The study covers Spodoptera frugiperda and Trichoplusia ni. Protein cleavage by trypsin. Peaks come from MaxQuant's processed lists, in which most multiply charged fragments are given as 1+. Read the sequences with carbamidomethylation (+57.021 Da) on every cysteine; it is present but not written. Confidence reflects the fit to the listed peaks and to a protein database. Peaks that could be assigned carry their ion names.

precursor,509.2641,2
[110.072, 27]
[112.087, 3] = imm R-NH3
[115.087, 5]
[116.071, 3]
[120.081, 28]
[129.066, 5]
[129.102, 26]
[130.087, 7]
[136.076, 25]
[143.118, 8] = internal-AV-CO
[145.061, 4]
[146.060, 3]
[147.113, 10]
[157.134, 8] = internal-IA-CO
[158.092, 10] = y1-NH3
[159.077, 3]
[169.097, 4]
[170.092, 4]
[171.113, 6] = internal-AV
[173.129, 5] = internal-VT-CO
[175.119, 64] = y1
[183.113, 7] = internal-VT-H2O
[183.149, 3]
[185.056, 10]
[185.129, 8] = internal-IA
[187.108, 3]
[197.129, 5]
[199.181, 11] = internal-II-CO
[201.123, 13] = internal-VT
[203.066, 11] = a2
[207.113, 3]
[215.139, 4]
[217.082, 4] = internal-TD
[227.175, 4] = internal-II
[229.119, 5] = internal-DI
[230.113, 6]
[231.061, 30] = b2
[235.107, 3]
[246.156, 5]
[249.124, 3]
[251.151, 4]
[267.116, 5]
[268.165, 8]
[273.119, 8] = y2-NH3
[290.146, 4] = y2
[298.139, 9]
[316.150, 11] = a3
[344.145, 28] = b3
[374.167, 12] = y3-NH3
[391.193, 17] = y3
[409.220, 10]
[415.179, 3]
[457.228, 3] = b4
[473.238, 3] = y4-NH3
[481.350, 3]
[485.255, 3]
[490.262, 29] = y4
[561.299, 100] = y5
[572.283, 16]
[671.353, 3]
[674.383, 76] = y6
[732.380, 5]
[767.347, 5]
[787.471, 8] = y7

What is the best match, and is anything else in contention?
- DDIIAVTDR (0.99)

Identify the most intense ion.
The ion at m/z 561.299 is y5, corresponding to the last 5 residues (AVTDR), charge 1+.

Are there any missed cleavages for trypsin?
No.